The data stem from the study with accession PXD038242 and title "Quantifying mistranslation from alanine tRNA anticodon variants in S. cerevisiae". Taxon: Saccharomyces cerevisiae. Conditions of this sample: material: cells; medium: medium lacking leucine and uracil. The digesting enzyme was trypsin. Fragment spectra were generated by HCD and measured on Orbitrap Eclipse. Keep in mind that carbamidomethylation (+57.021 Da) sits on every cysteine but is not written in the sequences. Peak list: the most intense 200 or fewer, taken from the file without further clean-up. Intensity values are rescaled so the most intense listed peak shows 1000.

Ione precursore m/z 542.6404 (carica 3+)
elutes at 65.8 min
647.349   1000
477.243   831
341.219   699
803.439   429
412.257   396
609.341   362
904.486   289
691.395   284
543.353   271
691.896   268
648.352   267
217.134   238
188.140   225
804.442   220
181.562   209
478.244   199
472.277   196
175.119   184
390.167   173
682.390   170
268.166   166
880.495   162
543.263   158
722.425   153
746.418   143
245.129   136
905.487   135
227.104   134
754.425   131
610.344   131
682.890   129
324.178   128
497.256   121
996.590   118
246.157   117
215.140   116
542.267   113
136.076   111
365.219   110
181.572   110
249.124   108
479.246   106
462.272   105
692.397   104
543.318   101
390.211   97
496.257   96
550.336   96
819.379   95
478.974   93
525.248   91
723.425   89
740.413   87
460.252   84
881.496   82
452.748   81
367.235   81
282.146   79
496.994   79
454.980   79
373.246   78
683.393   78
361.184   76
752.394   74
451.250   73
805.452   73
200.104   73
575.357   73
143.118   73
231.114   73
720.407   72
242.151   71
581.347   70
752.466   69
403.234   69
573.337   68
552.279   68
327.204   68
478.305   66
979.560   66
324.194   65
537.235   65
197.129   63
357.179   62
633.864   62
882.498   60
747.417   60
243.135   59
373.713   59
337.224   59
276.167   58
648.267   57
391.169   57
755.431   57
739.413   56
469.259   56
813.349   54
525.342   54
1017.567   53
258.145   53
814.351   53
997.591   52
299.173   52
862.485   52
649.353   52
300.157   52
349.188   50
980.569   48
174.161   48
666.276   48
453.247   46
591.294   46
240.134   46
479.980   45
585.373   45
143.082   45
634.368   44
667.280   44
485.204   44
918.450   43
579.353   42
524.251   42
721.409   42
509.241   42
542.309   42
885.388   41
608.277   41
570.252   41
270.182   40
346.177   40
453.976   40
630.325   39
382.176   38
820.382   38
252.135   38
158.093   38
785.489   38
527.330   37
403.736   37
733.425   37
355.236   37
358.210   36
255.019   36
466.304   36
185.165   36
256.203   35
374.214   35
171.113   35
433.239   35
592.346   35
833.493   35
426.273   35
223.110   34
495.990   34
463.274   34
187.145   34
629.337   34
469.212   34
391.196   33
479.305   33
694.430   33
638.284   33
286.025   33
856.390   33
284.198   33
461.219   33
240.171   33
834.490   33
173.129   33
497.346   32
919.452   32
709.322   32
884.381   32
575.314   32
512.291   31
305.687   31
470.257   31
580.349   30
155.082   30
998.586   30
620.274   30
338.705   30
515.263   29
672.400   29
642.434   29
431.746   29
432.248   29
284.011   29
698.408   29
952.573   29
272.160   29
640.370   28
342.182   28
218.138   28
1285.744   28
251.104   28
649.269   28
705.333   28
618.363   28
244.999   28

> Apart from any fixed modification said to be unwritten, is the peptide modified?
Yes, modified as follows: acetylation on K11.

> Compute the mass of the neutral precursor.
1624.899 Da = 3 × (m/z − 1.00728).

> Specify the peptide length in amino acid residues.
The peptide has 15 residues.

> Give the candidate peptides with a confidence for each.
FPPPGILTGVK(+42.01)SNTR
Match confidence: very strong

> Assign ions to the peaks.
[(647.349, "y5"), (477.243, "y4"), (803.439, "y7"), (609.341, "b6"), (904.486, "y8"), (691.395, "y13++"), (691.896, "y13++ 13C"), (648.352, "y5 13C"), (217.134, "a2"), (804.442, "y7 13C"), (478.244, "y4 13C"), (175.119, "y1"), (682.390, "y13-H2O++"), (268.166, "internal PGI"), (880.495, "b9"), (722.425, "b7"), (746.418, "y6"), (245.129, "b2"), (905.487, "y8 13C"), (610.344, "b6 13C"), (682.890, "y13-H2O++ 13C"), (324.178, "y5++"), (215.140, "internal LT"), (365.219, "internal PPGI"), (479.246, "y4 13C2"), (462.272, "internal PPPGI"), (692.397, "y13++ 13C2"), (390.211, "y3"), (496.257, "b5"), (723.425, "b7 13C"), (881.496, "b9 13C"), (452.748, "y8++"), (683.393, "y13-H2O++ 13C2"), (805.452, "y7 13C2"), (575.357, "internal PPPGIL"), (143.118, "imm. K(ac)"), (581.347, "a6"), (327.204, "internal GVK(+42.01)"), (478.305, "internal PPGIL"), (979.560, "b10"), (197.129, "internal LT-H2O"), (633.864, "y12-H2O++"), (882.498, "b9 13C2"), (747.417, "y6 13C"), (373.713, "y6++"), (276.167, "y2"), (1017.567, "y9"), (258.145, "internal K(+42.01)S"), (862.485, "b9-H2O"), (649.353, "y5 13C2"), (349.188, "internal PPPG"), (980.569, "b10 13C"), (453.247, "y8++ 13C"), (240.134, "internal K(+42.01)S-H2O"), (634.368, "y12-H2O++ 13C"), (579.353, "internal PPGILT"), (270.182, "internal VK(+42.01)"), (630.325, "y5-NH3"), (252.135, "internal PPG"), (158.093, "y1-NH3"), (374.214, "y6++ 13C"), (171.113, "internal GI"), (463.274, "internal PPPGI 13C"), (187.145, "internal LT-CO"), (629.337, "y5-H2O"), (479.305, "internal PPGIL 13C"), (694.430, "a7"), (284.198, "internal GIL"), (155.082, "internal PG"), (272.160, "internal LTG"), (342.182, "b3"), (218.138, "a2 13C")]

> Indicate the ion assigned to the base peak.
The peak at m/z 647.349 is the ion y5, which here means the last 5 residues (KSNTR), charge 1+.

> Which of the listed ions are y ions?
y1, y2, y3, y4, y5, y6, y7, y8, y9 and y13.